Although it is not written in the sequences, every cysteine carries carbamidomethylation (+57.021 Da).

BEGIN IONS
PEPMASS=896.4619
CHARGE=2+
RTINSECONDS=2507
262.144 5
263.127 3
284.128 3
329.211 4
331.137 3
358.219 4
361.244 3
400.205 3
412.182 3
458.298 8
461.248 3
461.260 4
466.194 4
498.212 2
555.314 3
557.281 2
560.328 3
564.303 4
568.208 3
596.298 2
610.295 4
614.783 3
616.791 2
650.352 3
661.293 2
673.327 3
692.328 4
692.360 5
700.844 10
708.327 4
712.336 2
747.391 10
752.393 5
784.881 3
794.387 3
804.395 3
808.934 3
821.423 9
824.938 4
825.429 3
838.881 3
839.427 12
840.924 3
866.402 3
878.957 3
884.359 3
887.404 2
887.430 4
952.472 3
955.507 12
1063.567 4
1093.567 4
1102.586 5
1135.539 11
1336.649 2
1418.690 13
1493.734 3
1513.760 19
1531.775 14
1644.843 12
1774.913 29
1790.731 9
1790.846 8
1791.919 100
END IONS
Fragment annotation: 461.26 is y4, 560.33 is y5, 1063.57 is y10, 866.40 is b8, 1135.54 is b11, 616.79 is b12++, 1418.69 is b14, 1531.78 is b15, 1644.84 is b16, 700.84 is b14-H2O++, 1513.76 is b15-H2O, 1791.92 is precursor
Candidate: IGSVDQEHPATPVSLLE
Confidence in the match: very high
PTMs: none; Formula: C78H126N20O28; Explained intensity: 45%; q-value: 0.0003; Protein match: ABC transporter ATP-binding protein (CCNA_01769, A0A0H3C913); Position in protein: 66-82; Taxon: Caulobacter vibrioides; Precursor neutral mass: 1790.909 Da

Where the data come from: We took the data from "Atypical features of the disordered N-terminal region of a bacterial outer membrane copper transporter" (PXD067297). Origin (species): Caulobacter vibrioides NA1000. Sample details: strain: NA1000; medium: PYE. Proteins were digested with trypsin. Data acquired on timsTOF Pro.